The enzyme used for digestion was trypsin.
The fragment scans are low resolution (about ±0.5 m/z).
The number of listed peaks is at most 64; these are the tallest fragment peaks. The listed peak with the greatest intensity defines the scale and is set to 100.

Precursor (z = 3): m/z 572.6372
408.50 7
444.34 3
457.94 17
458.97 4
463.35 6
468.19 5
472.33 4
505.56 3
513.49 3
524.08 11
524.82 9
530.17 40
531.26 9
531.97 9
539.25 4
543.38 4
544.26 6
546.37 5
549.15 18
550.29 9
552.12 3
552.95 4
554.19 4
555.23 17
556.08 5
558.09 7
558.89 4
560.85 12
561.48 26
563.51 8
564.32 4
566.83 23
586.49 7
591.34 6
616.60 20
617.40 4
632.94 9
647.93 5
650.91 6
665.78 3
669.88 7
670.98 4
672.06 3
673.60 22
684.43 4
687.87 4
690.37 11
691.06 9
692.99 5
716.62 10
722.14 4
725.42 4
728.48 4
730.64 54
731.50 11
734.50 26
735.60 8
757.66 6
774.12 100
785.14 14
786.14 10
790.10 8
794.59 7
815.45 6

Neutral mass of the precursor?
By the relation M = (m/z − 1.00728) × 3, M is 1714.890 Da.

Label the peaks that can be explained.
444.34,y4
457.94,y8²⁺
530.17,y14³⁺
549.15,y15³⁺
563.51,b11²⁺
591.34,y5
616.60,y11²⁺
673.60,y12²⁺
728.48,y6
730.64,y13²⁺
815.45,y7

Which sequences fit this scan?
AGQNNVAFVSHFVLGR
How sure: 99%

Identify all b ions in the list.
b11.